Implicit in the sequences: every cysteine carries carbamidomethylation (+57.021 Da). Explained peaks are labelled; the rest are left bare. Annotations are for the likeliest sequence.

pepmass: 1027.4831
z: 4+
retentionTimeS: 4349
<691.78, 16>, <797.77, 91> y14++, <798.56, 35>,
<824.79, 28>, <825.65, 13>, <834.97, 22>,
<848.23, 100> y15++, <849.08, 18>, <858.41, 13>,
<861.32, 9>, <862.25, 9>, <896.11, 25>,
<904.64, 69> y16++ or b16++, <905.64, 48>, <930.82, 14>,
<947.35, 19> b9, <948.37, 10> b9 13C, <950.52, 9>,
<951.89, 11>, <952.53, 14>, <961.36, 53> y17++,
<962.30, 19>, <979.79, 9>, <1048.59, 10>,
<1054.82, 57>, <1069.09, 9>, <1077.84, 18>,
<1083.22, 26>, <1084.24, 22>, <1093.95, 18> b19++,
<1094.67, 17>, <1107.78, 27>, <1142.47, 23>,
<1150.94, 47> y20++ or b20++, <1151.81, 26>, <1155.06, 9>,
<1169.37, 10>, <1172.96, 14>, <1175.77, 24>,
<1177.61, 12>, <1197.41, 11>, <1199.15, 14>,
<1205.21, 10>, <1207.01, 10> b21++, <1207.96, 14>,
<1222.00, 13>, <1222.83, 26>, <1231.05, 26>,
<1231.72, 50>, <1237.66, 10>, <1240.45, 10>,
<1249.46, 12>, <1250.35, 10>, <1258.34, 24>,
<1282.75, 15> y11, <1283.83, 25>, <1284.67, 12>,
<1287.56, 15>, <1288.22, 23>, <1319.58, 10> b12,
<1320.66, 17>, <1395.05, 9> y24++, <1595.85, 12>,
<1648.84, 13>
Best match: VEAVDADCSPQFSQICSYEILTPDVPFTVDKDGYIK
Chance of being right: 90%
Chemical formula: C182H276N42O62S2 | Theoretical neutral mass: 4105.9177 Da | Mass error: -3.5 ppm | Share of listed intensity explained: 32% | Bond coverage: 6 of 35 | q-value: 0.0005 | Precursor neutral mass: 4105.903 Da | Residues the ladder does not order: V1-S9, P10-F12, S13-E19, P23-V25, P26-K36

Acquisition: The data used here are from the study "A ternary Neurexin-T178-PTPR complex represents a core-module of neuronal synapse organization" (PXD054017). Species listed for the study: Mus musculus and Rattus norvegicus. The digest was prepared with trypsin. Fragments were measured at unit resolution, so match them within 0.5 m/z.